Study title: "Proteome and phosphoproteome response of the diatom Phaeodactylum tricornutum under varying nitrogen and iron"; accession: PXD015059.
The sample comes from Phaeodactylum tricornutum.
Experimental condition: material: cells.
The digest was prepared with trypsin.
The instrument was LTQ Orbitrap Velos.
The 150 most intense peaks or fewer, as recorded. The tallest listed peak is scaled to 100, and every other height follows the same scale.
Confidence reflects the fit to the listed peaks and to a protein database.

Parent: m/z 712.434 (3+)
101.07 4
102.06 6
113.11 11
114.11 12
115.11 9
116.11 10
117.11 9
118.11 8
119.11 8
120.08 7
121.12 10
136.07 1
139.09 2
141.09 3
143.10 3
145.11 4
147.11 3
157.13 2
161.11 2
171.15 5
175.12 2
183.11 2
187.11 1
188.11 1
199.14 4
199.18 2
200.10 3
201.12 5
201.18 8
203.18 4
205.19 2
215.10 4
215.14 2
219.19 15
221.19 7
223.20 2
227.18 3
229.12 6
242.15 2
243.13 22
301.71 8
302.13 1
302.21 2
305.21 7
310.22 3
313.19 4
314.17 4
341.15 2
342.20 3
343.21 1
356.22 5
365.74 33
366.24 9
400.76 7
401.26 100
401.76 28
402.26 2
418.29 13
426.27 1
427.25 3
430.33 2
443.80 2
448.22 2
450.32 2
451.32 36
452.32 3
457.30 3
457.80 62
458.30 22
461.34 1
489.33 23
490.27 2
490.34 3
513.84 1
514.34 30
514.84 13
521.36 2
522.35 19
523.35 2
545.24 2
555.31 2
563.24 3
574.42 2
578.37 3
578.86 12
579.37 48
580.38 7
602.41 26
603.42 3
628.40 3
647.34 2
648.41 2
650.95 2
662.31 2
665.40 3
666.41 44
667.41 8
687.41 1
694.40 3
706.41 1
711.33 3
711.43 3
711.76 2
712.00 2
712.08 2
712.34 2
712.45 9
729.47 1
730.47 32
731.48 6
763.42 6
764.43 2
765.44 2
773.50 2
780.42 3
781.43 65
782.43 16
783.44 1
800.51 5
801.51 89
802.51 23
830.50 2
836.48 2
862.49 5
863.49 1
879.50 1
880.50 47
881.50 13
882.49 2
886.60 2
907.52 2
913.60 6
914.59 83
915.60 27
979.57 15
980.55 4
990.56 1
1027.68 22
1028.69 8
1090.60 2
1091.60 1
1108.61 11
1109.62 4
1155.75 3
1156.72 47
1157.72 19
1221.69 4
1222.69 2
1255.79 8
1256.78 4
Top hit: [iTRAQ8plex]-LAIQALLEVVDSGAK[iTRAQ8plex] [high, 99%]
Modifications: an iTRAQ 8-plex tag on the N-terminus and an iTRAQ 8-plex tag on K15
Elemental formula: C82[13C]14H167N23[15N]2O28
Calculated mass: 2134.2823 Da
Intensity explained: 65%
Cleavages seen: 14 of 14
Species: Phaeodactylum tricornutum
Observed mass: 2134.280 Da
Order not fixed by the main ion series: none
Peak identities:
m/z 451.32: y1
m/z 522.35: y2
m/z 579.37: y3
m/z 666.41: y4
m/z 781.43: y5
m/z 880.50: y6
m/z 979.57: y7
m/z 1108.61: y8
m/z 1221.69: y9
m/z 418.29: b1
m/z 489.33: b2
m/z 602.41: b3
m/z 730.47: b4
m/z 801.51: b5
m/z 914.59: b6
m/z 1027.68: b7
m/z 1156.72: b8
m/z 1255.79: b9
m/z 763.42: y5-H2O
m/z 862.49: y6-H2O
m/z 1090.60: y8-H2O
m/z 461.34: a2
m/z 574.42: a3
m/z 886.60: a6
m/z 171.15: int VV-CO
m/z 187.11: int VD-CO
m/z 199.14: int VV
m/z 199.18: int LL-CO
m/z 200.10: int QA
m/z 201.12: int EV-CO
m/z 215.10: int VD
m/z 215.14: int LE-CO
m/z 227.18: int LL
m/z 229.12: int EV
m/z 242.15: int IQ
m/z 243.13: int LE
m/z 302.13: int VDS
m/z 313.19: int AIQ
m/z 314.17: int VVD
m/z 342.20: int LEV
m/z 356.22: int LLE
m/z 426.27: int IQAL
m/z 427.25: int ALLE
m/z 101.07: immonium Q
m/z 102.06: immonium E
m/z 305.21: whole tag
m/z 113.11: reporter ion
m/z 114.11: reporter ion
m/z 115.11: reporter ion
m/z 116.11: reporter ion
m/z 117.11: reporter ion
m/z 118.11: reporter ion
m/z 119.11: reporter ion
m/z 121.12: reporter ion
m/z 452.32: y1 13C
m/z 490.34: b2 13C
m/z 523.35: y2 13C
m/z 580.38: y3 13C
m/z 603.42: b3 13C
m/z 667.41: y4 13C
m/z 731.48: b4 13C
m/z 782.43: y5 13C
m/z 783.44: y5 13C2
m/z 802.51: b5 13C
m/z 863.49: y6-H2O 13C
m/z 881.50: y6 13C
m/z 915.60: b6 13C
m/z 1028.69: b7 13C
m/z 1091.60: y8-H2O 13C
m/z 1109.62: y8 13C
m/z 1157.72: b8 13C